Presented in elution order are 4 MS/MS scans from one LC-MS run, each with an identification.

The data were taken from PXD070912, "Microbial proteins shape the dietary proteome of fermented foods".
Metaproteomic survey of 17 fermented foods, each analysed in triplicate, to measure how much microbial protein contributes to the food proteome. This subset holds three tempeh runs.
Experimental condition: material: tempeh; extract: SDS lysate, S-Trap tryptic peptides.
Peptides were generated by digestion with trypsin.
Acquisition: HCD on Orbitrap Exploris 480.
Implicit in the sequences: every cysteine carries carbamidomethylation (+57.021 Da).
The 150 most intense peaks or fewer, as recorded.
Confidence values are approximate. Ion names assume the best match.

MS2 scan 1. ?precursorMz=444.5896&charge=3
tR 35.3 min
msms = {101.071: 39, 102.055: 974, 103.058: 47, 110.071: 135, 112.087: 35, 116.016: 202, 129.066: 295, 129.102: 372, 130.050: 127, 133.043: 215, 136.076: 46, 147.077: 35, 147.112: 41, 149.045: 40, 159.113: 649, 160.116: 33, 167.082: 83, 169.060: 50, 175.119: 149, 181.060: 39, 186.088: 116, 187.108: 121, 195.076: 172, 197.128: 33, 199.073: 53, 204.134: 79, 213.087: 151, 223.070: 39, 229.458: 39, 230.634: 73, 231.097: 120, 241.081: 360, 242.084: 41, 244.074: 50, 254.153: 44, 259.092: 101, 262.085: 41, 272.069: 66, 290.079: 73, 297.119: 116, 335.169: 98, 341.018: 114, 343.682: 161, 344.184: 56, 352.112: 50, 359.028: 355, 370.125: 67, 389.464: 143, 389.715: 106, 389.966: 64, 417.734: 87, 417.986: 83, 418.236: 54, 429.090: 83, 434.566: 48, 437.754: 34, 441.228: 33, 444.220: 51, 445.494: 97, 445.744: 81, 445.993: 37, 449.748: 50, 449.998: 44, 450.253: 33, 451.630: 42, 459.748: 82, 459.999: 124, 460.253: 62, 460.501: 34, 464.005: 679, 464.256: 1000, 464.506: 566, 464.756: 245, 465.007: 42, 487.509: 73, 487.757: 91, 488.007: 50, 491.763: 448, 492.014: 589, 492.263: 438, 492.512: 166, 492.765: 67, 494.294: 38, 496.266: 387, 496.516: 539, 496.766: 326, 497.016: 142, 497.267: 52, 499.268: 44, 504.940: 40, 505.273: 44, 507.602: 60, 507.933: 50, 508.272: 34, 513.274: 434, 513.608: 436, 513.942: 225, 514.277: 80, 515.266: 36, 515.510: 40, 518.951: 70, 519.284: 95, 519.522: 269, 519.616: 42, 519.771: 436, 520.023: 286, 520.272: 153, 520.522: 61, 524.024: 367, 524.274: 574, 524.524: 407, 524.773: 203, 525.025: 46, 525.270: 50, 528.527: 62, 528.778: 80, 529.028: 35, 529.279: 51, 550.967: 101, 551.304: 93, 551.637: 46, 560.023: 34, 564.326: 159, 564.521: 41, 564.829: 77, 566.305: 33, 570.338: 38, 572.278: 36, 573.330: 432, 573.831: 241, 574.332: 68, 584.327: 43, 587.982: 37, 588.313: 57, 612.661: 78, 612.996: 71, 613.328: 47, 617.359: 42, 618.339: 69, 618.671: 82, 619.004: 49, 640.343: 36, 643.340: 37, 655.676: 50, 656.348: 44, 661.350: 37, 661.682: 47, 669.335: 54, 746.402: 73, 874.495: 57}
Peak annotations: 147.112 y1 +K, 204.134 y2 +G, 617.359 y6, 746.402 y7 +E, 874.495 y8 +K, 437.754 y8 2+, 494.294 y9 2+ +L, 573.330 y11 2+ +GT, 187.108 b2 +SV, 129.102 y1-H2O, 564.326 y11-H2O 2+, 491.763 b10-H2O 2+, 159.113 a2, 102.055 immonium E, 103.058 immonium E iso1, 160.116 a2 iso1, 492.263 b10-H2O 2+ iso1, 492.765 b10-H2O 2+ iso2, 564.829 y11-H2O 2+ iso1, 573.831 y11 2+ iso1, 574.332 y11 2+ iso2
Candidate: SVGTLKEGDLKGK
Probability: 0.90
Also possible: none
Molecular formula: C57H102N16O20

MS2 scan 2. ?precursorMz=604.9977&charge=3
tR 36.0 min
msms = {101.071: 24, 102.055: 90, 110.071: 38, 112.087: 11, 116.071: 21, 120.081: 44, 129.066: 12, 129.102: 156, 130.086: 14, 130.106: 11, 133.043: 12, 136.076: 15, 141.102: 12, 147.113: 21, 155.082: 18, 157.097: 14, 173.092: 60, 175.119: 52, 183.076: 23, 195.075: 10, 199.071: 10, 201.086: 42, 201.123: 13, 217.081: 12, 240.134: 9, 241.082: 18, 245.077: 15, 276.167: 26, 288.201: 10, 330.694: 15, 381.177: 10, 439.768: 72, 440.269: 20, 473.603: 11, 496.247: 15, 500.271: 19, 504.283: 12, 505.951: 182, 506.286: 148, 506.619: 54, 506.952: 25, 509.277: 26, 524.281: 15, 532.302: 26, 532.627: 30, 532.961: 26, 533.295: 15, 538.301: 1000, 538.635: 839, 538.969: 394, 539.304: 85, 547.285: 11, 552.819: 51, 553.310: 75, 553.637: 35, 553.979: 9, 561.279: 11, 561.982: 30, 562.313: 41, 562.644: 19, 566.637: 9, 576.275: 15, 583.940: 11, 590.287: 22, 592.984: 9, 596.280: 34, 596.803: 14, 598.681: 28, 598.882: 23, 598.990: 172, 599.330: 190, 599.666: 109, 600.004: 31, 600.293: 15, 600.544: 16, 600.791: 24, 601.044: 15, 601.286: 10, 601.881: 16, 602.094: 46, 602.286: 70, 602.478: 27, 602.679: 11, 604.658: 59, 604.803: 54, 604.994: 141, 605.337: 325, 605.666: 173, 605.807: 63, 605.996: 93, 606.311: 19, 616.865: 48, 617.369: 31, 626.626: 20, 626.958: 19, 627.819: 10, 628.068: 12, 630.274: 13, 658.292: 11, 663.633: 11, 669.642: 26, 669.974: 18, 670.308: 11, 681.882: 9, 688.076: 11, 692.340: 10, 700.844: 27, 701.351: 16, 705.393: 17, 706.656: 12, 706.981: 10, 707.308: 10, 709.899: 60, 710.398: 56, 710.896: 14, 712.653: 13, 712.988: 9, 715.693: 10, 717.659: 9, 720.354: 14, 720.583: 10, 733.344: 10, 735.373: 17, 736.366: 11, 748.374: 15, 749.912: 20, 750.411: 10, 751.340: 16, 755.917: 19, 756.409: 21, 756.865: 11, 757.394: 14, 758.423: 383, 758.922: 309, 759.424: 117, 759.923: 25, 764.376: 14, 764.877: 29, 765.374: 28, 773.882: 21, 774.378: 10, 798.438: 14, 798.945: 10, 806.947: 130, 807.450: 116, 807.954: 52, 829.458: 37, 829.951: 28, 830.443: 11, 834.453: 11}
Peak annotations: 175.119 y1 +R, 288.201 y2 +L, 439.768 y7 2+, 552.819 y9 2+ +PE, 616.865 y10 2+ +K, 709.899 y12 2+ +GE, 758.423 y13 2+ +P, 505.951 y13 3+, 806.947 y14 2+ +P, 538.301 y14 3+, 561.982 y15 3+ +A, 201.086 b2 +EA, 509.277 y4-NH3, 749.912 y13-NH3 2+, 798.438 y14-NH3 2+, 183.076 b2-H2O, 102.055 a1, 173.092 a2, 598.990 precursor-H2O 3+, 604.994 precursor 3+, 381.177 int PPGE, 110.071 immonium H, 112.087 immonium R-NH3, 440.269 y7 2+ iso1, 506.286 y13 3+ iso1, 506.619 y13 3+ iso2, 506.952 y13 3+ iso3, 538.635 y14 3+ iso1, 538.969 y14 3+ iso2, 539.304 y14 3+ iso3, 562.313 y15 3+ iso1, 562.644 y15 3+ iso2, 599.330 precursor-H2O 3+ iso1, 599.666 precursor-H2O 3+ iso2, 600.004 precursor-H2O 3+ iso3, 617.369 y10 2+ iso1, 710.398 y12 2+ iso1, 710.896 y12 2+ iso2, 750.411 y13-NH3 2+ iso1, 758.922 y13 2+ iso1, 759.424 y13 2+ iso2, 759.923 y13 2+ iso3, 798.945 y14-NH3 2+ iso1, 807.450 y14 2+ iso1, 807.954 y14 2+ iso2
Candidate: EAPPGEKPEPVRTHLR
Probability: 0.99
Also possible: none
Molecular formula: C79H129N25O24

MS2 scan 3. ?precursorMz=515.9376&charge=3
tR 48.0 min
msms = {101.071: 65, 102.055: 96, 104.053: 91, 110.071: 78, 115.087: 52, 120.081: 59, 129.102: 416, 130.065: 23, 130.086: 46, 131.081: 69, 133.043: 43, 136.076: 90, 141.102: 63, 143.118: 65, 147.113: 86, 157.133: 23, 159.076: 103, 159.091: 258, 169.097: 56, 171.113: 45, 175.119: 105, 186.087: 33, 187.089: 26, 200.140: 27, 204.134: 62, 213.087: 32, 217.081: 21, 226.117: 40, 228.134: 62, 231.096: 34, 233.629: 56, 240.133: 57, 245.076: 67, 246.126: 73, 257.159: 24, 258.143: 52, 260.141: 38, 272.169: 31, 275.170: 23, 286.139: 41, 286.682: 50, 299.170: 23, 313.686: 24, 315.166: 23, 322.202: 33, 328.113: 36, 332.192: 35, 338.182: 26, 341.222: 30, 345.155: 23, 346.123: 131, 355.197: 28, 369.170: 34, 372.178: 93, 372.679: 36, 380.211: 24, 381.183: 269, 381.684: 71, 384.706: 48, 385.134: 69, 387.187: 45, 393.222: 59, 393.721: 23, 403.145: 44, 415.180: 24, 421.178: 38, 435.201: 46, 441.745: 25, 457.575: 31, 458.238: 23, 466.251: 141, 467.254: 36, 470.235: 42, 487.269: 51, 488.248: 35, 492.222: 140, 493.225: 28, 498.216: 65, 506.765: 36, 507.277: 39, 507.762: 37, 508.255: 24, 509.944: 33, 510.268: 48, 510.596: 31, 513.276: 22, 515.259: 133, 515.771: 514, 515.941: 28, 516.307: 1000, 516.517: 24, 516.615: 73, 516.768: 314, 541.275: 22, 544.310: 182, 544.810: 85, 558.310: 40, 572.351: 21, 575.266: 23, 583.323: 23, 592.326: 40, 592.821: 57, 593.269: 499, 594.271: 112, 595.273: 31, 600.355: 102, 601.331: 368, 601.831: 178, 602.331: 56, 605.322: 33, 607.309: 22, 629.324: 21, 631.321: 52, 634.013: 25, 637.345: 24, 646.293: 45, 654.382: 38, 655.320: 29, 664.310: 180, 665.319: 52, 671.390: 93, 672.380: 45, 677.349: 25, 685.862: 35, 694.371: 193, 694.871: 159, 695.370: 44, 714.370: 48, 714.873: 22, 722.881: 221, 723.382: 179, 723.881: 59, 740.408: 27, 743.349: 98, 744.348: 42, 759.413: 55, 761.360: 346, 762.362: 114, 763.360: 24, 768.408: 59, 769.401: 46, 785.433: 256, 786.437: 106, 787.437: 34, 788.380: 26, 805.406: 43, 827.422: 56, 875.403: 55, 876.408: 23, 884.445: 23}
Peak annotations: 175.119 y1 +R, 466.251 y4 +PGH, 233.629 y4 2+, 544.310 y10 2+, 601.331 y11 2+ +N, 694.371 y12 2+ +W, 722.881 y13 2+ +G, 159.076 b2 +TG, 345.155 b3 +W, 592.326 y11-H2O 2+, 592.821 y11-NH3 2+, 685.862 y12-NH3 2+, 714.370 y13-NH3 2+, 677.349 b13-H2O 2+, 131.081 a2, 510.268 precursor-NH3 3+, 515.941 precursor 3+, 110.071 immonium H, 159.091 immonium W, 467.254 y4 iso1, 544.810 y10 2+ iso1, 601.831 y11 2+ iso1, 602.331 y11 2+ iso2, 694.871 y12 2+ iso1, 695.370 y12 2+ iso2, 714.873 y13-NH3 2+ iso1, 723.382 y13 2+ iso1, 723.881 y13 2+ iso2
Candidate: TGWNGPRLPTPGHR
Probability: 0.90
Also possible: none
Molecular formula: C68H104N24O18

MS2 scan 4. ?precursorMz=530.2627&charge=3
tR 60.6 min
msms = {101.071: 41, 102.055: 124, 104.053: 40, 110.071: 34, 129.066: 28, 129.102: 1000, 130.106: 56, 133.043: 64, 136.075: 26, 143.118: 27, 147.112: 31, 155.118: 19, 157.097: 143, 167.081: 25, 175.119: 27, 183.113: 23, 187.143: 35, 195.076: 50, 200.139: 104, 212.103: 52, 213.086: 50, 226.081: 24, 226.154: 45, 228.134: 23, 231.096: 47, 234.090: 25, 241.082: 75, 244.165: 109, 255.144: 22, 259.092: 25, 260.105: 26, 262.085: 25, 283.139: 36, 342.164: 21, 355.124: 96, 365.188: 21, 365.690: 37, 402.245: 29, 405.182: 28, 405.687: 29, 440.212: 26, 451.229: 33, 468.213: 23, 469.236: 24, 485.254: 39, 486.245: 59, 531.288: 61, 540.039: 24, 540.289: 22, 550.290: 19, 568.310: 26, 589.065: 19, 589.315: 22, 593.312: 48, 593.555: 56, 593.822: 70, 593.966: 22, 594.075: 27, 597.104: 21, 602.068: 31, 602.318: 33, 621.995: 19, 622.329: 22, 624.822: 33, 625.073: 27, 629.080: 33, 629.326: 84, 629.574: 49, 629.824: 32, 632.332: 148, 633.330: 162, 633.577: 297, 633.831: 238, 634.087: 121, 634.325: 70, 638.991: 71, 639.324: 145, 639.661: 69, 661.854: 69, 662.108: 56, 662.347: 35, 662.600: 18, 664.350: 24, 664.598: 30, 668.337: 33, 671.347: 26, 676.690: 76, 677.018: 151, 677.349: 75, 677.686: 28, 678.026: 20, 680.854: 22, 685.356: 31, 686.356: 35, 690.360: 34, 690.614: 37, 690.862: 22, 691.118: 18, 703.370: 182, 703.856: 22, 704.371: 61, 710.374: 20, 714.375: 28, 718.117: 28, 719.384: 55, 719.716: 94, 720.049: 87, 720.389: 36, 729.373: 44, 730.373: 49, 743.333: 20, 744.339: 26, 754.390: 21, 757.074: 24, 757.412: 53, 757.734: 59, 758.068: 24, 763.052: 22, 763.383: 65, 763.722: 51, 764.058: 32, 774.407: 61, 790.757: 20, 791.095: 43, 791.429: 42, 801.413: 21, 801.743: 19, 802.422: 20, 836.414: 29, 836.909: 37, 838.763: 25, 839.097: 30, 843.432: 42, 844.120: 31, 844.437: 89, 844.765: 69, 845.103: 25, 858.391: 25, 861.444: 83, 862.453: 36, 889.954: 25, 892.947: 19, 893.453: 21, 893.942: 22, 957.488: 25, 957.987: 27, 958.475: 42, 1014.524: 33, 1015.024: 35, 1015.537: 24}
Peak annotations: 175.119 y1 +R, 402.245 y3 +NL, 632.332 y5 +TE, 703.370 y6 +A, 774.407 y7 +A, 861.444 y8 +S, 212.103 b3 +GGP, 283.139 b4 +A, 469.236 b6 +SV, 685.356 y6-H2O, 843.432 y8-H2O, 486.245 y9-H2O 2+, 451.229 b6-H2O, 255.144 a4, 101.071 immonium Q, 102.055 immonium E, 104.053 immonium M, 704.371 y6 iso1, 862.453 y8 iso1
Candidate: GGPASVMQSAATENLR
Probability: 0.90
Also possible: none
Molecular formula: C64H109N21O24S